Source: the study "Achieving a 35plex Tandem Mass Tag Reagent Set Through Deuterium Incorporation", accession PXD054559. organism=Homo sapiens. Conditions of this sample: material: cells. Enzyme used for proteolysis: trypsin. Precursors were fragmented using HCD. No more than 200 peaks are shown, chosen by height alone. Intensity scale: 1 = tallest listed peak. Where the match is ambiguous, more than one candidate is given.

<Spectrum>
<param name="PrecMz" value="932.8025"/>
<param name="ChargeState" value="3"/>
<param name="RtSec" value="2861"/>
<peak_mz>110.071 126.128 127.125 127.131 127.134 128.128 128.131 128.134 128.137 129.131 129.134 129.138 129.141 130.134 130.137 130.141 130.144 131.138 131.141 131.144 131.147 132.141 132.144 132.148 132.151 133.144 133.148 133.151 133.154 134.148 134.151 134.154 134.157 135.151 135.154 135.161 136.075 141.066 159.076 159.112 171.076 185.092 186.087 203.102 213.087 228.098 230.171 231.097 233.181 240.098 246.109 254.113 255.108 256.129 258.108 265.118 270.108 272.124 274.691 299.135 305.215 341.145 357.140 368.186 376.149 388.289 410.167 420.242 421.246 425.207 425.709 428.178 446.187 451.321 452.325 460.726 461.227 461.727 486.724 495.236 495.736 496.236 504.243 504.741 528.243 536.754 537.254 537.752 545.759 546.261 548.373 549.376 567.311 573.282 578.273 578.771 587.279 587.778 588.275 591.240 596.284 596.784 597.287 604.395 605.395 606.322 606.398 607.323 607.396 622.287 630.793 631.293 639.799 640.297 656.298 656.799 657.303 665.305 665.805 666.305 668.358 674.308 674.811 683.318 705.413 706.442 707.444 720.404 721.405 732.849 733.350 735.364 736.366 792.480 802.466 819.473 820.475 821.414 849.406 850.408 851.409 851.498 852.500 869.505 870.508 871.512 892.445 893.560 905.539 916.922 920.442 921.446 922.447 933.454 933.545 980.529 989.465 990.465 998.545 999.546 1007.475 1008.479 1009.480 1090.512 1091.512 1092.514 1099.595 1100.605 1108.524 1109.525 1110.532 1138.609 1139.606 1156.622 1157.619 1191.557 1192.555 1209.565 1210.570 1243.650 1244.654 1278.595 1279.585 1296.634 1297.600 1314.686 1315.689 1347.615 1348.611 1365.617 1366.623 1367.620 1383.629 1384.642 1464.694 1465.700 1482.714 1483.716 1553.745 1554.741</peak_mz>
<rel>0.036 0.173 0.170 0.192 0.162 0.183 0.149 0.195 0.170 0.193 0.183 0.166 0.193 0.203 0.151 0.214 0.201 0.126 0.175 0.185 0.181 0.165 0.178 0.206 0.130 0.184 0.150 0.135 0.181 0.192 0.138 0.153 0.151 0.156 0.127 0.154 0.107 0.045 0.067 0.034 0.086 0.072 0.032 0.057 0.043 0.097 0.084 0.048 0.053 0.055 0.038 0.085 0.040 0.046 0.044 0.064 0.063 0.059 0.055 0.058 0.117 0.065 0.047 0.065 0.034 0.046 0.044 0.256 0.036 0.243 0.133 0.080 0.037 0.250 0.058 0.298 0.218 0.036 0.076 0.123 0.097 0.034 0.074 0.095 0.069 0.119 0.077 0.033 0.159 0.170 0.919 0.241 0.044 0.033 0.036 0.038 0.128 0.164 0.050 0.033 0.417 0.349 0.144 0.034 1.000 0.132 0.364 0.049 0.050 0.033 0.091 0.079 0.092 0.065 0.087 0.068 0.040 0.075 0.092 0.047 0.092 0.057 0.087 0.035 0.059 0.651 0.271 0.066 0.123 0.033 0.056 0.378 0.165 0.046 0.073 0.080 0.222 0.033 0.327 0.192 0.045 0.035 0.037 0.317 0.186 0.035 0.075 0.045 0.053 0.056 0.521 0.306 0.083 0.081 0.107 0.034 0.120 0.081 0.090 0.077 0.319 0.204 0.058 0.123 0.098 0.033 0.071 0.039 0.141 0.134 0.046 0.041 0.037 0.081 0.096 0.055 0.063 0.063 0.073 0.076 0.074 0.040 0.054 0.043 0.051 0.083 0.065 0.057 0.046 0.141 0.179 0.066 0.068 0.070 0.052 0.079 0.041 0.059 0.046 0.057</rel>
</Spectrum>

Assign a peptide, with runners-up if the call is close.
(+304.21)-DWENASTTSSVASGTEYTGPK(+304.21) (confidence 0.99)

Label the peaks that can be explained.
126.128 -> tag reporter; 127.125 -> tag reporter; 127.131 -> tag reporter; 127.134 -> tag reporter; 128.128 -> tag reporter; 128.131 -> tag reporter; 128.134 -> tag reporter; 128.137 -> tag reporter; 129.131 -> tag reporter; 129.134 -> tag reporter; 129.138 -> tag reporter; 129.141 -> tag reporter; 130.134 -> tag reporter; 130.137 -> tag reporter; 130.141 -> tag reporter; 130.144 -> tag reporter; 131.138 -> tag reporter; 131.141 -> tag reporter; 131.144 -> tag reporter; 131.147 -> tag reporter; 132.141 -> tag reporter; 132.144 -> tag reporter; 132.148 -> tag reporter; 132.151 -> tag reporter; 133.144 -> tag reporter; 133.148 -> tag reporter; 133.151 -> tag reporter; 133.154 -> tag reporter; 134.148 -> tag reporter; 134.151 -> tag reporter; 134.154 -> tag reporter; 134.157 -> tag reporter; 135.151 -> tag reporter; 135.154 -> tag reporter; 135.161 -> tag reporter; 136.075 -> immonium Y; 141.066 -> internal-AS-18; 159.076 -> internal-AS; 185.092 -> internal-TT-18; 186.087 -> internal-NA; 203.102 -> internal-TT; 213.087 -> internal-TE-18; 228.098 -> internal-SGT-18; 231.097 -> internal-TE; 246.109 -> internal-SGT; 256.129 -> internal-TGP; 265.118 -> internal-YT; 274.691 -> y2(2+); 305.215 -> cleaved tag; 420.242 -> b1; 421.246 -> b1 M+1; 451.321 -> y1; 452.325 -> y1 M+1; 548.373 -> y2; 549.376 -> y2 M+1; 605.395 -> y3; 606.322 -> b2; 606.398 -> y3 M+1; 607.323 -> b2 M+1; 607.396 -> y3 M+2; 706.442 -> y4; 707.444 -> y4 M+1; 735.364 -> b3; 736.366 -> b3 M+1; 821.414 -> a4; 849.406 -> b4; 850.408 -> b4 M+1; 851.409 -> b4 M+2; 851.498 -> y5-18; 852.500 -> y5-18 M+1; 869.505 -> y5; 870.508 -> y5 M+1; 871.512 -> y5 M+2; 892.445 -> a5; 920.442 -> b5; 921.446 -> b5 M+1; 922.447 -> b5 M+2; 980.529 -> y6-18; 989.465 -> b6-18; 990.465 -> b6-18 M+1; 998.545 -> y6; 999.546 -> y6 M+1; 1007.475 -> b6; 1008.479 -> b6 M+1; 1009.480 -> b6 M+2; 1090.512 -> b7-18; 1091.512 -> b7-18 M+1; 1092.514 -> b7-18 M+2; 1099.595 -> y7; 1100.605 -> y7 M+1; 1108.524 -> b7; 1109.525 -> b7 M+1; 1110.532 -> b7 M+2; 1138.609 -> y8-18; 1139.606 -> y8-18 M+1; 1156.622 -> y8; 1157.619 -> y8 M+1; 1191.557 -> b8-18; 1192.555 -> b8-17; 1209.565 -> b8; 1210.570 -> b8 M+1; 1243.650 -> y9; 1244.654 -> y9 M+1; 1278.595 -> b9-18; 1279.585 -> b9-17; 1314.686 -> y10; 1315.689 -> y10 M+1; 1365.617 -> b10-18; 1366.623 -> b10-18 M+1; 1367.620 -> b10-18 M+2; 1383.629 -> b10; 1384.642 -> b10 M+1; 1464.694 -> b11-18; 1465.700 -> b11-18 M+1; 1482.714 -> b11; 1483.716 -> b11 M+1; 1553.745 -> b12; 1554.741 -> b12 M+1